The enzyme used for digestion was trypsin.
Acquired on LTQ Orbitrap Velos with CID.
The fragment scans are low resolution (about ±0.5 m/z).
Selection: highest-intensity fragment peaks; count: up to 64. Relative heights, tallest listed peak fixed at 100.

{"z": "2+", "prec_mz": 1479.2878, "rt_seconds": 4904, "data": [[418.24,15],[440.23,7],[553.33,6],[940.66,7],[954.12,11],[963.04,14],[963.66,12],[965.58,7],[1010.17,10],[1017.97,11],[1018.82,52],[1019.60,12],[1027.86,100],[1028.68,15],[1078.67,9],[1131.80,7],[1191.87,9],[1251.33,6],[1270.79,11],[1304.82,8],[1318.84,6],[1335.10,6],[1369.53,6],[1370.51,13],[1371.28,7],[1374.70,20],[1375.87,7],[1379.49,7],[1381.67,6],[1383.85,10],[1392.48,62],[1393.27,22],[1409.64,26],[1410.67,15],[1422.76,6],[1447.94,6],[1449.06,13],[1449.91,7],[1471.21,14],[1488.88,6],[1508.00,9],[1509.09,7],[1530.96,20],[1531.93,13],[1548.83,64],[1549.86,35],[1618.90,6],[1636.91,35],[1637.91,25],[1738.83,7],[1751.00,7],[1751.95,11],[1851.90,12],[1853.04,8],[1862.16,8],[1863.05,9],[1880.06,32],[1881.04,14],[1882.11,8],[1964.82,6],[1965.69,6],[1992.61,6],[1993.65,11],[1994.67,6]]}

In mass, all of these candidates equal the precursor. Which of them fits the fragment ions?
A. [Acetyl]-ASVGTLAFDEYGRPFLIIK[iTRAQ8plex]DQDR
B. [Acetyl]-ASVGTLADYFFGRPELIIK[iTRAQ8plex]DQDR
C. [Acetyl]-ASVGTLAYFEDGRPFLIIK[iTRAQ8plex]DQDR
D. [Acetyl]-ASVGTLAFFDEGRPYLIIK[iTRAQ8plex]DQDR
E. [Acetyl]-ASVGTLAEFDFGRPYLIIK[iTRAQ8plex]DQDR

A = [Acetyl]-ASVGTLAFDEYGRPFLIIK[iTRAQ8plex]DQDR. Matches (b and y ions) = 17 for A, 15 for B, 15 for C, 15 for D and 15 for E.

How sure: 99%
Fragment ions:
1027.86 y(14)^2
1548.83 y(10)
1392.48 b(22)^2
1018.82 y(14)-H2O^2
1549.86 y(10) iso1
1636.91 b(15)-NH3
1880.06 b(17)
1409.64 b(13)
1637.91 b(15)-NH3 iso1
1530.96 y(10)-H2O
418.24 y(3)
1410.67 b(13) iso1
1881.04 b(17) iso1
963.04 y(13)^2
1471.21 precursor-NH3^2
1370.51 y(21)-H2O^2
1851.90 a(17)
954.12 y(13)-H2O^2
1270.79 b(20)^2
1191.87 y(7)
1078.67 y(6)
1304.82 y(8)
965.58 y(5)
1738.83 a(16)
440.23 b(5)-H2O
940.66 b(17)^2
1379.49 y(21)^2
1422.76 y(22)^2
1381.67 a(13)
1488.88 b(14)-H2O
553.33 b(6)-H2O